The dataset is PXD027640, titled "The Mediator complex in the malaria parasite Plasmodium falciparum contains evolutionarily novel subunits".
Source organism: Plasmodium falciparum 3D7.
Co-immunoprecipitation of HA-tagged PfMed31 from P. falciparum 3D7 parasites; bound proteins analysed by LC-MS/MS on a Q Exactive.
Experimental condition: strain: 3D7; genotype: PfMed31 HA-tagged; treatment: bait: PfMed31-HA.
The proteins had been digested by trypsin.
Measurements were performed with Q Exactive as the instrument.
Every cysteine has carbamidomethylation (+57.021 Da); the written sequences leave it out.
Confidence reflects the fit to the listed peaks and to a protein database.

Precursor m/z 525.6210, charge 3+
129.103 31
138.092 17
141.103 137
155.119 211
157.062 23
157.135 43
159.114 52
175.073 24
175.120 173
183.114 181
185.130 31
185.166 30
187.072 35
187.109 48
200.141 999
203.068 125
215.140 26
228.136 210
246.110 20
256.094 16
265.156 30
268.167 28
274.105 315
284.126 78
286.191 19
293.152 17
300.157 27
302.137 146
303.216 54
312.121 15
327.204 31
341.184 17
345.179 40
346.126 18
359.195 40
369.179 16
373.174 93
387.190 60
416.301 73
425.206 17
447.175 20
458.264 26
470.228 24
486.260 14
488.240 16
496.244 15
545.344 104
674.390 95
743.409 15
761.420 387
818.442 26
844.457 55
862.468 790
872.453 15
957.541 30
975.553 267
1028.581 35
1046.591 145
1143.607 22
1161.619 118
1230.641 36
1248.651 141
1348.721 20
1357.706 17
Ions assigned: 175.120 (y1 +R) | 303.216 (y2 +K) | 416.301 (y3 +I) | 545.344 (y4 +E) | 674.390 (y5 +E) | 761.420 (y6 +S) | 862.468 (y7 +T) | 975.553 (y8 +L) | 1046.591 (y9 +A) | 1161.619 (y10 +D) | 1248.651 (y11 +S) | 228.136 (b2 +NI) | 327.204 (b3 +V) | 286.191 (y2-NH3) | 743.409 (y6-H2O) | 844.457 (y7-H2O) | 957.541 (y8-H2O) | 1028.581 (y9-H2O) | 1143.607 (y10-H2O) | 1230.641 (y11-H2O) | 200.141 (a2) | 157.135 (int. AL-CO) | 159.114 (int. VS-CO) | 175.073 (int. SD-CO) | 185.130 (int. AL) | 187.072 (int. DA) | 187.109 (int. VS) | 203.068 (int. SD) | 215.140 (int. LT) | 256.094 (int. SDA-H2O) | 274.105 (int. SDA) | 284.126 (int. VSD-H2O) | 300.157 (int. DAL) | 302.137 (int. VSD) | 346.126 (int. SEE) | 373.174 (int. VSDA) | 387.190 (int. SDAL) | 447.175 (int. TSEE)
Match: NIVSDALTSEEIKR (0.90)
PTMs: none
Precursor error: +6.4 ppm
Cleavages seen: 12 of 13
Source protein: High molecular weight rhoptry protein 2 (RhopH2, C0H571)
Protein positions: 1267-1280